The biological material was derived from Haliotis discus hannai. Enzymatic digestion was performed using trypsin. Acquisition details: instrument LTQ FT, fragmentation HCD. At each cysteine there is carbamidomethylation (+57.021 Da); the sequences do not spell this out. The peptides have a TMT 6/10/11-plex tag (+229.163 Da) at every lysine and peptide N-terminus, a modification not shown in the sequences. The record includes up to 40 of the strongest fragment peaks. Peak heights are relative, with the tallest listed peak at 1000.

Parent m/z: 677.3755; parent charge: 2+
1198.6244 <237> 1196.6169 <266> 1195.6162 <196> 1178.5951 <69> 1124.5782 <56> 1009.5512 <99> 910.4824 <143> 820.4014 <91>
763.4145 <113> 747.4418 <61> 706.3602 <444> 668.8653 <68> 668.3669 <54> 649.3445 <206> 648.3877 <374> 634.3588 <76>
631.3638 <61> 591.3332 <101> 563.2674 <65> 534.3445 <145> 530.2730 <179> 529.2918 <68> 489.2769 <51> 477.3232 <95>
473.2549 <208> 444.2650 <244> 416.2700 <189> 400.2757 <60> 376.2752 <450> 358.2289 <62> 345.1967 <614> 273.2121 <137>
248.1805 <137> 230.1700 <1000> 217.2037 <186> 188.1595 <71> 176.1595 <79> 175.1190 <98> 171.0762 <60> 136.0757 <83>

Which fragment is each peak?
  376.2752 y1
  477.3232 y2
  534.3445 y3
  648.3877 y4
  763.4145 y5
  910.4824 y6
  1009.5512 y7
  345.1967 b1
  444.2650 b2
  591.3332 b3
  706.3602 b4
  820.4014 b5
  631.3638 y4-NH3
  416.2700 a2
  668.3669 prec-H2O^2
  668.8653 prec-NH3^2
  230.1700 whole tag

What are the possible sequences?
1. DVFDNGTK 99%